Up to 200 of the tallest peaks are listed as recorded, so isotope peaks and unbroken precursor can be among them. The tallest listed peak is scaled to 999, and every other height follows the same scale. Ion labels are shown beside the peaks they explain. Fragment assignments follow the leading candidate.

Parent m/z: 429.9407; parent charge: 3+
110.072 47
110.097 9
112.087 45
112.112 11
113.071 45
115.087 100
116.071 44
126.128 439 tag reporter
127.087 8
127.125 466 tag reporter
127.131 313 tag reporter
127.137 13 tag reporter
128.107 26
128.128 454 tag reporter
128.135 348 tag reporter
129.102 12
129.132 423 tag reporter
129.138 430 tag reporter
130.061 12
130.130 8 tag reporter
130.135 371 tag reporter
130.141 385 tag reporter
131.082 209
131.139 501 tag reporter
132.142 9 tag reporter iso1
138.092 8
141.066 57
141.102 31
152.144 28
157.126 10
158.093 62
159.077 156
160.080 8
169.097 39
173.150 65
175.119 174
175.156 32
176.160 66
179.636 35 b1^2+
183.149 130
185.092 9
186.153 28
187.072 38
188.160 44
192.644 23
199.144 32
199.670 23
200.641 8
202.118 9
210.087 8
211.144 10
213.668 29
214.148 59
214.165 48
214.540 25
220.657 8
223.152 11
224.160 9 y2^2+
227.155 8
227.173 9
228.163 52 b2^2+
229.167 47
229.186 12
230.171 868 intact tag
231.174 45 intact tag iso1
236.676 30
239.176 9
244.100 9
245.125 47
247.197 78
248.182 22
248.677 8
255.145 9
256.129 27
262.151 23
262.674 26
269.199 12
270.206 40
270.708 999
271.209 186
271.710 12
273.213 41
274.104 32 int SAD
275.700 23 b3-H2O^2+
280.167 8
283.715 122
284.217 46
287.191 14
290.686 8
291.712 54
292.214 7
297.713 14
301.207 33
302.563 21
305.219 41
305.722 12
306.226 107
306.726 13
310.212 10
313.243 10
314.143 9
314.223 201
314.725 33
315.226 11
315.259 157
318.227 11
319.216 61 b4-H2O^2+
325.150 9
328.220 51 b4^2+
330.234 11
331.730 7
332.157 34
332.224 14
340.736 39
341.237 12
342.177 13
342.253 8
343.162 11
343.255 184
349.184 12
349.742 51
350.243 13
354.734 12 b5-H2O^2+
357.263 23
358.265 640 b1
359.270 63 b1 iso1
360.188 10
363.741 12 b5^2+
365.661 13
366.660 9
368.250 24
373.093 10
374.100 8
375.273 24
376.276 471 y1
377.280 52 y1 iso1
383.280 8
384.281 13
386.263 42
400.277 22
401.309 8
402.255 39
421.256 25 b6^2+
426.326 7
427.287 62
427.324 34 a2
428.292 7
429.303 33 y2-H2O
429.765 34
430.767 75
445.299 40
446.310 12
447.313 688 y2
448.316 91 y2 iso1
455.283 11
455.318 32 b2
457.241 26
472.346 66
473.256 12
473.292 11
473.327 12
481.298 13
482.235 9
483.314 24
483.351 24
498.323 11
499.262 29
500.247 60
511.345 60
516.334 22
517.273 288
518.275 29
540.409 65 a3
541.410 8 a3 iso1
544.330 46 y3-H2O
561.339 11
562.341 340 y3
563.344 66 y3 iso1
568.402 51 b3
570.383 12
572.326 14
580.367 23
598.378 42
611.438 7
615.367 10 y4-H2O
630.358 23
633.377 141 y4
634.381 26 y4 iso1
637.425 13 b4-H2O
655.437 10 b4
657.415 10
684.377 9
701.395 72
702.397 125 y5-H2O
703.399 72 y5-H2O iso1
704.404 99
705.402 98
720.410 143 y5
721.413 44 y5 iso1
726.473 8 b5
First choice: (+229.16)-KPISADAK(+229.16) (confidence 0.70) / K(+229.16)PISADAK(+229.16) (confidence 0.20)
The peaks do not settle the modification site.
From protein: Four and a half LIM domains protein 1 (Fhl1, P97447)
Organism: Mus musculus

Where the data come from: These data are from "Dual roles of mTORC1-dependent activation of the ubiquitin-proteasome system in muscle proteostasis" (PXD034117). The material is from Mus musculus. Conditions of this sample: material: skeletal muscle. Proteolysis was carried out with trypsin. Mass spectrometer: Q Exactive HF.